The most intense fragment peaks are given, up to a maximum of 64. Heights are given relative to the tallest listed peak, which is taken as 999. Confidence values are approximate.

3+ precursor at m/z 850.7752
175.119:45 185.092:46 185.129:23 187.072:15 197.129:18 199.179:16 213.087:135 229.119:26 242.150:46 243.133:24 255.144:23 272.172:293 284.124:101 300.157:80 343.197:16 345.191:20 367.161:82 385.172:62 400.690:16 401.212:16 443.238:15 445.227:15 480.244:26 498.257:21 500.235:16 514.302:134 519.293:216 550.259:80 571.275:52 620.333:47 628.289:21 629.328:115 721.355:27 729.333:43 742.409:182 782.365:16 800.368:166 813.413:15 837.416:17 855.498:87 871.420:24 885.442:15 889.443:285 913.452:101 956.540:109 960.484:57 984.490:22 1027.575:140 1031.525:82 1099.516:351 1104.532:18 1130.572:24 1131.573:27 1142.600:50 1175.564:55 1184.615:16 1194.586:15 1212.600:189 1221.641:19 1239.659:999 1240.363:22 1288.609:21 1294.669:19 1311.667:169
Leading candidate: FTQHNTAIADLVPDATIIDLEPR
Confidence: firm, 99%
Chemical formula: C113H180N30O37
Matched intensity: 77%
Measured neutral mass: 2549.304 Da
Assignments: 175.119 is y1, 185.092 is internal PD-CO, 185.129 is internal AI, 187.072 is internal AD, 197.129 is internal VP, 213.087 is internal PD, 229.119 is internal DL, 243.133 is internal LE, 255.144 is y2-NH3, 272.172 is y2, 284.124 is internal PDA, 300.157 is internal IAD, 385.172 is internal PDAT, 400.690 is b7++, 401.212 is y3, 498.257 is internal PDATI, 514.302 is y4, 550.259 is b10++, 620.333 is y11++, 628.289 is b5, 629.328 is y5, 729.333 is b6, 742.409 is y6, 782.365 is b7-H2O, 800.368 is b7, 855.498 is y7, 913.452 is b8, 956.540 is y8, 984.490 is b9, 1027.575 is y9, 1099.516 is b10, 1131.573 is b21-NH3++, 1142.600 is y10, 1194.586 is b11-H2O, 1212.600 is b11, 1221.641 is y11-H2O, 1239.659 is y11, 1311.667 is b12
Likely co-fragmented peptide: GALEEAGALEYTTIVAAPASDPAGFK, 3+, precursor 850.43. Ions: 242.150 is b3, 500.235 is b5, 519.293 is y5, 571.275 is b6, 721.355 is y7, 889.443 is y9, 960.484 is y10

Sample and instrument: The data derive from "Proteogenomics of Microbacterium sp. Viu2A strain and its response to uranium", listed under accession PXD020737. In terms of species, the sample is from Microbacterium sp. Experimental condition: strain: Viu2A. Proteins were proteolysed with trypsin. Acquired on Q Exactive HF.